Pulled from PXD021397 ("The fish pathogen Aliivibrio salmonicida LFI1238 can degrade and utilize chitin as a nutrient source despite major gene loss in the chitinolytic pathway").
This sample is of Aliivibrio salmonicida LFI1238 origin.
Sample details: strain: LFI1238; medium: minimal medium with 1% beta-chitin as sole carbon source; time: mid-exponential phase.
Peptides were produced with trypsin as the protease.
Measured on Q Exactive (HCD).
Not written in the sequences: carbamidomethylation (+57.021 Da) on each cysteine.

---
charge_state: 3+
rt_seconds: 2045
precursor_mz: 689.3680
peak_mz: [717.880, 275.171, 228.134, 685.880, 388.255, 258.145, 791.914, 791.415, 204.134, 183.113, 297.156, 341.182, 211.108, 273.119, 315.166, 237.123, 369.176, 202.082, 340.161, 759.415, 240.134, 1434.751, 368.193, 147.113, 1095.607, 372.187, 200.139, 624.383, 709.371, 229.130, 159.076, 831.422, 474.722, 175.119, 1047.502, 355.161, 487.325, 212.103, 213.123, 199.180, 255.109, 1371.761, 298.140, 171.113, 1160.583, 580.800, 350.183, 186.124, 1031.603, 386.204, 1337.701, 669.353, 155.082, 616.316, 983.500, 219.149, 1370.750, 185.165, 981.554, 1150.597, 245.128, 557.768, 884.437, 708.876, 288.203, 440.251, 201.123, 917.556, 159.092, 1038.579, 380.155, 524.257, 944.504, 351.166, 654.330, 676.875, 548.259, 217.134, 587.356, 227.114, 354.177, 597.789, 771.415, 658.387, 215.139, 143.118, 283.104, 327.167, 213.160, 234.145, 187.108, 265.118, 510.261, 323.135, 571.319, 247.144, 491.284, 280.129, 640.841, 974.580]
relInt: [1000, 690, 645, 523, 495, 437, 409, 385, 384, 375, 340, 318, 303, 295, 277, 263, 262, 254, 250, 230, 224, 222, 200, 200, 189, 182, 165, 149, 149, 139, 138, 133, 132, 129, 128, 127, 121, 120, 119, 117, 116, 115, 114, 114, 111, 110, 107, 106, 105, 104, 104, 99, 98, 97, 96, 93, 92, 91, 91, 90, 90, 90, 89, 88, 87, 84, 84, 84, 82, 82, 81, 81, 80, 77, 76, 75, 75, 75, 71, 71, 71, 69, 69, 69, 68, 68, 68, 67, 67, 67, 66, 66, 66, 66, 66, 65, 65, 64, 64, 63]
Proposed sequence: LNSAVFPGGQGGPLM(ox)HVIAGK [near certain]
PTMs: oxidation on M15
Molecular formula: C92H148N26O26S
Mass error: +2.1 ppm
Share of listed intensity explained: 70%
Cleavages seen: 17 of 20
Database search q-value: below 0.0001
Protein's organism: Aliivibrio salmonicida
Observed mass: 2065.082 Da
Order not fixed by the main ion series: L1-N2, G9-Q10, P13-L14
Interpreted peaks:
y15²⁺	717.88
y3	275.17
b2	228.13
y15-CH4SO²⁺	685.88
y4	388.26
y3-NH3	258.15
y16²⁺ iso1	791.91
y16²⁺	791.42
y2	204.13
b3-H2O	297.16
b2-NH3	211.11
internal-NSA	273.12
b3	315.17
b4-NH3	369.18
internal-NS	202.08
internal-PGGQ	340.16
y16-CH4SO²⁺	759.42
y15	1434.75
b4-H2O	368.19
y1	147.11
y11	1095.61
internal-NSAV	372.19
a2	200.14
y6	624.38
y15-NH3²⁺	709.37
internal-SA	159.08
y5	487.33
internal-PGG	212.10
internal-NSA-H2O	255.11
y15-CH4SO iso1	1371.76
b3-NH3	298.14
internal-AV	171.11
y2-H2O	186.12
y11-CH4SO	1031.60
b4	386.20
y14	1337.70
y14²⁺	669.35
internal-PG	155.08
internal-VF-CO	219.15
y15-CH4SO	1370.75
internal-VI-CO	185.17
y9	981.55
internal-FP	245.13
y9-CH4SO	917.56
y10	1038.58
internal-FP-CO	217.13
y7	771.42
internal-AV-CO	143.12
internal-VI	213.16
y2-NH3	187.11
internal-VF	247.14
y9²⁺	491.28
y13²⁺	640.84
y10-CH4SO	974.58